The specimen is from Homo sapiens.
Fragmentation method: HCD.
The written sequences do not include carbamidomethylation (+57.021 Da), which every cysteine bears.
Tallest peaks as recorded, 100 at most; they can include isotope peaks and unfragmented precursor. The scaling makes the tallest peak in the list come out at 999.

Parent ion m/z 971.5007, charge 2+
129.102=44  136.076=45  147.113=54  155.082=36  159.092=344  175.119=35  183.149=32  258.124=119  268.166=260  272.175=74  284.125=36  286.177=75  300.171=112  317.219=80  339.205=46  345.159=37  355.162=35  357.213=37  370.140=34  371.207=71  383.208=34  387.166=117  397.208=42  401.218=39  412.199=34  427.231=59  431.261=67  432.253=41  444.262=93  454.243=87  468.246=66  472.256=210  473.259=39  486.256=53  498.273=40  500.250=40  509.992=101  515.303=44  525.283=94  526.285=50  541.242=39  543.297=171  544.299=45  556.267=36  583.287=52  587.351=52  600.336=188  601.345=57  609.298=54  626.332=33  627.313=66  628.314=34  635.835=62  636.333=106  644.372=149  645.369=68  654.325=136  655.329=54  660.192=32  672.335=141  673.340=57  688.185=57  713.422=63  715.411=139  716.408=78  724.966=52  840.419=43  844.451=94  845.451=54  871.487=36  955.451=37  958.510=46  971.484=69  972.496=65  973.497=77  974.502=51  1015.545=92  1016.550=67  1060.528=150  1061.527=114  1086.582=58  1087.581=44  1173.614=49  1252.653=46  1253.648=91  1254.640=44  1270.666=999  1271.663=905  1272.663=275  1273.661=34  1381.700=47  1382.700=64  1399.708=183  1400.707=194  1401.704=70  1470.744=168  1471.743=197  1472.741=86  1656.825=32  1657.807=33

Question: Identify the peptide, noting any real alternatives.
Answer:
- ATLWAEPLSEEAGGVNGLK [near certain]

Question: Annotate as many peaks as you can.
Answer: y13 at 1270.67, y13 M+1 at 1271.66, imm(W) at 159.09, y13 M+2 at 1272.66, b3-H2O at 268.17, b4 at 472.26, y15 M+1 at 1471.74, y14 M+1 at 1400.71, y14 at 1399.71, b5 at 543.30, y15 at 1470.74, y11 at 1060.53, y7 at 644.37, b6 at 672.34, y8 at 715.41, b6-H2O at 654.33, int(WA) at 258.12, int(WAE) at 387.17, y11 M+1 at 1061.53, int(LW) at 300.17, b5-H2O at 525.28, y9 at 844.45, a4 at 444.26, y13-NH3 at 1253.65, b4-H2O at 454.24, y15 M+2 at 1472.74, y3 at 317.22, y8 M+1 at 716.41, y10 at 973.50, b3 at 286.18, int(LW-CO) at 272.18, int(LWA) at 371.21, y14 M+2 at 1401.70, y7 M+1 at 645.37, y4 at 431.26, y14-H2O M+1 at 1382.70, y13++ at 635.84, b6 M+1 at 673.34, b6-H2O M+1 at 655.33, y1 at 147.11, y9 M+1 at 845.45, y6 at 587.35, y10 M+1 at 974.50, b5-H2O M+1 at 526.29, y12 at 1173.61, y14-H2O at 1381.70, y13-H2O at 1252.65, b5 M+1 at 544.30, y1-H2O at 129.10, int(LWAE) at 500.25, b4 M+1 at 473.26, int(TLW) at 401.22, b2-H2O at 155.08, y13 M+3 at 1273.66, int(TLW-H2O) at 383.21, y16 at 1656.83

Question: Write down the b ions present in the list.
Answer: b3, b4, b5 and b6.

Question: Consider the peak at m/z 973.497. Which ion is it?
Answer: The peak at m/z 973.497 comes from y10, that is, the last 10 residues (EEAGGVNGLK), charge 1+.